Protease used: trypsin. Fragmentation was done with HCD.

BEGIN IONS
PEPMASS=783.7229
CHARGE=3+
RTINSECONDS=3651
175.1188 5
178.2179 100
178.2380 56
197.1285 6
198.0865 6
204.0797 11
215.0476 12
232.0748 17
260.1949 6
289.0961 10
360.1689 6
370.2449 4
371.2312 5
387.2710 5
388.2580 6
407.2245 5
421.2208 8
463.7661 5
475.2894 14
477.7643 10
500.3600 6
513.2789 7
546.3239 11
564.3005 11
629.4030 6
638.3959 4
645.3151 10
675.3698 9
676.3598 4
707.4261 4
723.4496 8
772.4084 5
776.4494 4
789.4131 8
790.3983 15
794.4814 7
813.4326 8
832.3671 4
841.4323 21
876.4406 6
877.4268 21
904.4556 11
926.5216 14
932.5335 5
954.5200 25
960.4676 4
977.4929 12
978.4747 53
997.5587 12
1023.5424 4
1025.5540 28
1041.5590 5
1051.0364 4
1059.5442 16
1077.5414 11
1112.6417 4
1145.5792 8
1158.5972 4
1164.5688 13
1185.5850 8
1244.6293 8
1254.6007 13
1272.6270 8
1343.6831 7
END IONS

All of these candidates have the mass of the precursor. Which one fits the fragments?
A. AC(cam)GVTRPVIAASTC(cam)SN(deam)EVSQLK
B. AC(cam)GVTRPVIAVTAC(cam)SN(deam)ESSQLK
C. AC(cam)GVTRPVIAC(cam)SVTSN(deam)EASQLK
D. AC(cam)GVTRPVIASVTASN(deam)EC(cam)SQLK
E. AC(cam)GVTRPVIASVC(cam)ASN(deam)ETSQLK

Answer: C

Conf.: 0.95
Assignments:
int. PV: 197.1285
a2: 204.0797
b2: 232.0748
y2: 260.1949
b3: 289.0961
y3-H2O: 370.2449
y3-NH3: 371.2312
y3: 388.2580
b8 2+: 421.2208
y4: 475.2894
b9 2+: 477.7643
b10 2+: 513.2789
y5: 546.3239
b6: 645.3151
y6: 675.3698
y7: 790.3983
b8: 841.4323
y8: 877.4268
a9: 926.5216
b9: 954.5200
y9-H2O: 960.4676
y9: 978.4747
a10: 997.5587
b10: 1025.5540
y20-NH3 2+: 1051.0364
y20 2+: 1059.5442
y10: 1077.5414
y11: 1164.5688
b11: 1185.5850
a12: 1244.6293
b12-H2O: 1254.6007
b12: 1272.6270